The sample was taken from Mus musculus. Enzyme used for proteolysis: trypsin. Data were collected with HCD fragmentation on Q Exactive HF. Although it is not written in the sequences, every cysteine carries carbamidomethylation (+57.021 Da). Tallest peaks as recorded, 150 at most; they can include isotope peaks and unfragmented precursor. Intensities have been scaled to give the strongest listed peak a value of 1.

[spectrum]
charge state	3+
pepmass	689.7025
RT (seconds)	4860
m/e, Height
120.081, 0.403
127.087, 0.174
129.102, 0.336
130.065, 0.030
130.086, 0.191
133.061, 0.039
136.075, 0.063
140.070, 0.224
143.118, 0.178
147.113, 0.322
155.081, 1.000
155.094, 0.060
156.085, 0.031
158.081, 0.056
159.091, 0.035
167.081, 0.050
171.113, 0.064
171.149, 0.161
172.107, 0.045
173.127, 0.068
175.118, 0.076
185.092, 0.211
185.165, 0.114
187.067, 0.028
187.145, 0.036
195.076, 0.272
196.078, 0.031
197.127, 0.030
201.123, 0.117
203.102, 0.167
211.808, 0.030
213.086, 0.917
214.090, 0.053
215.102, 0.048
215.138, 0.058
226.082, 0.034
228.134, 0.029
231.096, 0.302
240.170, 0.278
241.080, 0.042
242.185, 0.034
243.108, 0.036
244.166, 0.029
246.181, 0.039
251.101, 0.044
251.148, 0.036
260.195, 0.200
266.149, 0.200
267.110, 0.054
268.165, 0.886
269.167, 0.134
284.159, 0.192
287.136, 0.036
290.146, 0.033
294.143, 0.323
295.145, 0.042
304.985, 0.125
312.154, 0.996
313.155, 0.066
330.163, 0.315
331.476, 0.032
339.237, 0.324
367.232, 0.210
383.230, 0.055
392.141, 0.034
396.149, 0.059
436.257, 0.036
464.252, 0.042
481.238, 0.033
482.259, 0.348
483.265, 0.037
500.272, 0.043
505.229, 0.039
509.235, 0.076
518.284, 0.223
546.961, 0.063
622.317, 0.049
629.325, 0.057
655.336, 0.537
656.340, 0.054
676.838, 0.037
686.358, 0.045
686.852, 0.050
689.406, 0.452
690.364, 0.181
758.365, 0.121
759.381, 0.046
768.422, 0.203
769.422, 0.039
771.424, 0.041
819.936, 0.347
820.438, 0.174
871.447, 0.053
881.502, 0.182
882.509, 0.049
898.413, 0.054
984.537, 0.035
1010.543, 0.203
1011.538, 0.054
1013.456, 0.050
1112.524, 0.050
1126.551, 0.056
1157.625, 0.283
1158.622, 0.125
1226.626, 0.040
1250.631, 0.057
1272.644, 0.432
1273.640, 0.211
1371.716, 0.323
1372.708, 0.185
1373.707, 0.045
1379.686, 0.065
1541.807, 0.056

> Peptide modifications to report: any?
No reportable modification.

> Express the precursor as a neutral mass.
2066.086 Da, calculated as (m/z − 1.00728) × 3.

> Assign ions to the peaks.
Imm-F 120.081, internal-PG-CO 127.087, y1-H2O+ 129.102, y1-NH3+ 130.086, internal-GI-CO 143.118, y1+ 147.113, internal-PG 155.081, internal-PG iso1 156.085, internal-GI 171.113, internal-TV-CO 173.127, internal-VP 197.127, internal-TV 201.123, a2+ 203.102, b2-H2O+ 213.086, b2-H2O+ iso1 214.090, internal-VD 215.102, b2+ 231.096, y2-H2O+ 242.185, internal-IH 251.148, y2+ 260.195, internal-HE 267.110, internal-PGI 268.165, internal-PGI iso1 269.167, b3-H2O+ 312.154, b3-H2O+ iso1 313.155, b3+ 330.163, internal-VPGI 367.232, internal-DFE 392.141, internal-HEE 396.149, internal-PGIVD 482.259, internal-PGIVD iso1 483.265, y4-H2O+ 500.272, internal-DFEL 505.229, internal-IHEE 509.235, y4+ 518.284, internal-PGIVDF 629.325, y5+ 655.336, y5+ iso1 656.340, y11++ 686.358, y6+ 768.422, y6+ iso1 769.422, y13++ 771.424, y14++ 819.936, y14++ iso1 820.438, y7+ 881.502, y7+ iso1 882.509, y8+ 1010.543, y8+ iso1 1011.538, y9+ 1157.625, y9+ iso1 1158.622, y10+ 1272.644, y10+ iso1 1273.640, y11+ 1371.716, y11+ iso1 1372.708, y11+ iso2 1373.707, y13+ 1541.807

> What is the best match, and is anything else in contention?
ETVVPGIVDFELIHEELK
Match confidence: 0.99

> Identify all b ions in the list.
b2 and b3.

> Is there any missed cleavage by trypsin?
None present.

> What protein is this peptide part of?
Protein TBATA (Tbata, Q7TSD4), residues 41 to 58.